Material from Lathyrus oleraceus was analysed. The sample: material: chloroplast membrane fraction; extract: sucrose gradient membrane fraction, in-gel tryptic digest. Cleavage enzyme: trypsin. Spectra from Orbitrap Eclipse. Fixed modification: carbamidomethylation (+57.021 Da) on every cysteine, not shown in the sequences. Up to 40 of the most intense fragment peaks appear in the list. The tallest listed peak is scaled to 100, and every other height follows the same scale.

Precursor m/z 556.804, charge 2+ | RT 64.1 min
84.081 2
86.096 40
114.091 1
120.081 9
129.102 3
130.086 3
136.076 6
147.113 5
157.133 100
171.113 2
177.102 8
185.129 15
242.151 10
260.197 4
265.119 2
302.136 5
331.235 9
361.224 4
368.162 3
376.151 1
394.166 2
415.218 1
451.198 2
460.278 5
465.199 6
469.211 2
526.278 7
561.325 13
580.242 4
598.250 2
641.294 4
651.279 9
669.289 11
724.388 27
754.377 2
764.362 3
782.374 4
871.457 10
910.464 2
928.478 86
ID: AIGFYTEAIK
Confidence: confident, 99%
Calculated monoisotopic mass: 1111.5914 Da | Bond coverage: 8 of 9 | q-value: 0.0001 | Observed mass: 1111.593 Da
Interpreted peaks:
84.08 Imm-K-NH3
86.10 Imm-L/I
120.08 Imm-F
129.10 y1-H2O+
130.09 y1-NH3+
136.08 Imm-Y
147.11 y1+
157.13 a2+
171.11 int IG
185.13 b2+
242.15 b3+
260.20 y2+
265.12 int YT
302.14 int TEA
331.24 y3+
368.16 int GFY
415.22 int TEAI
460.28 y4+
465.20 int YTEA
469.21 int GFYT
561.33 y5+
724.39 y6+
754.38 a7+
764.36 b7-H2O+
782.37 b7+
871.46 y7+
910.46 y8-H2O+
928.48 y8+